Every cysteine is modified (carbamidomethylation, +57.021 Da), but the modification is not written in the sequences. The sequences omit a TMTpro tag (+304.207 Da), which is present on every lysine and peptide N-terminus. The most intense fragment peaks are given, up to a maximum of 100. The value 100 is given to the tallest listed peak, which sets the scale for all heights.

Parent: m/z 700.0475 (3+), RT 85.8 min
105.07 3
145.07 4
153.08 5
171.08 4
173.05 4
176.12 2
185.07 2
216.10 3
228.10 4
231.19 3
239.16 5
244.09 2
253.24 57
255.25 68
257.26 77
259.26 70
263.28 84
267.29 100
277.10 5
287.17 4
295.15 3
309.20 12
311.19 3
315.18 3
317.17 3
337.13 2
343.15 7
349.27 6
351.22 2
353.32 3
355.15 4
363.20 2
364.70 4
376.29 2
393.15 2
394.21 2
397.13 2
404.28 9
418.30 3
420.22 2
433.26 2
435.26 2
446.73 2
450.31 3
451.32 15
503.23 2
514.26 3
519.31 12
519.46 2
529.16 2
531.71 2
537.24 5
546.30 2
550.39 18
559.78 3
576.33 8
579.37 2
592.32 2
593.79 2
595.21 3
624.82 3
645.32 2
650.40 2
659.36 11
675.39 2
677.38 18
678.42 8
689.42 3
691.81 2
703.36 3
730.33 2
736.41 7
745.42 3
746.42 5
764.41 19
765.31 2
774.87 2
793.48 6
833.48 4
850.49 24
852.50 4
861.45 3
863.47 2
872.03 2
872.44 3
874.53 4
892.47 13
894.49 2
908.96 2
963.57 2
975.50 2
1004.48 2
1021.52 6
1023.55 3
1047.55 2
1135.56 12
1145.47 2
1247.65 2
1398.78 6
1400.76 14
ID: VN(+0.98)GTSQENIGNEVK - secure
Monoisotopic mass: 2097.1199 Da; Error: +0.4 ppm; Explained intensity: 20%; Backbone bonds with an ion: 12 of 13; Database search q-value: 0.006; Precursor neutral mass: 2097.121 Da; Residues the ladder does not order: N11-E12
Annotation:
| m/z | ion |
|---|---|
| 376.29 | a1 |
| 404.28 | b1 |
| 451.32 | y1 |
| 519.31 | b2 |
| 550.39 | y2 |
| 576.33 | b3 |
| 659.36 | b4-H2O |
| 677.38 | b4 |
| 764.41 | b5 |
| 793.48 | y4 |
| 833.48 | y5-NH3 |
| 850.49 | y5 |
| 892.47 | b6 |
| 963.57 | y6 |
| 1004.48 | b7-NH3 |
| 1021.52 | b7 |
| 1135.56 | b8 |

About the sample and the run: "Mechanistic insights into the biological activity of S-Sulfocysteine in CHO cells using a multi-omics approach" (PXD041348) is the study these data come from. The sample analysed here came from Cricetulus griseus. Sample details: run type: fraction series; strain: CHO-K1 GS; material: cells; extract: tryptic peptides, high pH reversed-phase fraction; fraction: fraction 1. Enzyme used for proteolysis: trypsin. The instrument in this experiment was timsTOF Pro.